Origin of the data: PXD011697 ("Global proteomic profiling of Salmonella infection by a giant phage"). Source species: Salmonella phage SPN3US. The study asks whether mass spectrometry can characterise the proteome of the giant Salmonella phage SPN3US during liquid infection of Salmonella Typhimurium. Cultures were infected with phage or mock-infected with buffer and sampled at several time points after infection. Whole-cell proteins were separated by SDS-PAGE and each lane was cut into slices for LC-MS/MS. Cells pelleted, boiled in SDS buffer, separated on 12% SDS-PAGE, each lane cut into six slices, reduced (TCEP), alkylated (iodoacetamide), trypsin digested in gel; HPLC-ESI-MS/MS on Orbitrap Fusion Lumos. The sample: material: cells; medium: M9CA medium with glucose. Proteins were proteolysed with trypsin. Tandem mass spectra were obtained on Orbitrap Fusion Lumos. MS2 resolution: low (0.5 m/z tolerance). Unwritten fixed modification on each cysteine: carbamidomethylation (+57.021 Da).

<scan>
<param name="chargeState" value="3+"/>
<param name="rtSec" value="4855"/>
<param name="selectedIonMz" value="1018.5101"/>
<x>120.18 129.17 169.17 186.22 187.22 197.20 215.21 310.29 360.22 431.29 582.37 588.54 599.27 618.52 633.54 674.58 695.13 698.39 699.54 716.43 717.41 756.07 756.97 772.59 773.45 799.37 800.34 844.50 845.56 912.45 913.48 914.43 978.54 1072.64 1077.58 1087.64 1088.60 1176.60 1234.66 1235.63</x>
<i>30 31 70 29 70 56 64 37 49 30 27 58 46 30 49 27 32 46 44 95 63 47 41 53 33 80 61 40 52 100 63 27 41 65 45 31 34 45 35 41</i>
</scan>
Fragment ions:
ion	m/z
y5 2+	310.29
y6 +P	716.43
y7 +K	844.50
y10 +AGD	1087.64
y11 +F	1234.66
y12 2+ +I	674.58
y14 2+ +PV	772.59
b2 +TL	215.21
b7	799.37
b8 +I	912.45
b12 2+	633.54
b14 2+ +MN	756.07
y1-H2O	129.17
b2-H2O	197.20
a2	187.22
immonium F	120.18
b8 13C	913.48
Best hit: TLADNFHIPAANMNPVIFAGDKPEQNTK
Posterior probability: 90%
Formula: C135H209N37O42S
Intensity explained: 47%
Observed mass: 3052.508 Da
Order taken from the database: T1-L2, A3-H7, P9-N12, M13-N14, P15-V16, A19-D21, E24-K28